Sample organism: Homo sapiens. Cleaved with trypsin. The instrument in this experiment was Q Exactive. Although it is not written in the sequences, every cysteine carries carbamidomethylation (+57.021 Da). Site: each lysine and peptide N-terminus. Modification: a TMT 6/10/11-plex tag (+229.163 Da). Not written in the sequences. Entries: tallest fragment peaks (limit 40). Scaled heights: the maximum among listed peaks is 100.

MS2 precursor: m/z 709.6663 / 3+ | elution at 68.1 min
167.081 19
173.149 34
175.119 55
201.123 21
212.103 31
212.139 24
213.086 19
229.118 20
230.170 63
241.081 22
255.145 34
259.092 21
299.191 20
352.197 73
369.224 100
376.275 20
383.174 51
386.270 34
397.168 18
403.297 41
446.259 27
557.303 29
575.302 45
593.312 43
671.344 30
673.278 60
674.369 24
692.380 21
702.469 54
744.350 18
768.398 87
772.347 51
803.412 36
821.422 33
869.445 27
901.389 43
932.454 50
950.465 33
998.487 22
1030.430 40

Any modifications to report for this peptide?
Yes. Modification entry: phosphorylation on S1.

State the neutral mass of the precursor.
The calculation (m/z − 1.00728) × 3 returns 2125.977 Da.

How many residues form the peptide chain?
It has 16 residues.

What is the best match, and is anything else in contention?
1. S[Phospho]FEVEEVETPNSTPPR	0.99

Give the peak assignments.
369.224 is y3, 768.398 is y7, 352.197 is y3-NH3, 230.170 is cleaved tag, 673.278 is b3, 175.119 is y1, 772.347 is b4, 932.454 is b6-H3PO4, 575.302 is b3-H3PO4, 901.389 is b5, 1030.430 is b6, 803.412 is b5-H3PO4, 255.145 is y2-NH3, 212.103 is int. PN, 671.344 is y6, 557.303 is y5, 446.259 is b2-H3PO4, 869.445 is y8, 674.369 is b4-H3PO4, 998.487 is y9, 241.081 is int. EE-H2O, 259.092 is int. EE, 201.123 is int. EV-CO, 229.118 is int. EV, 397.168 is b1, 744.350 is a4

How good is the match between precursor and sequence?
Calculation gives m/z 709.6663, hence an error of -0.1 ppm.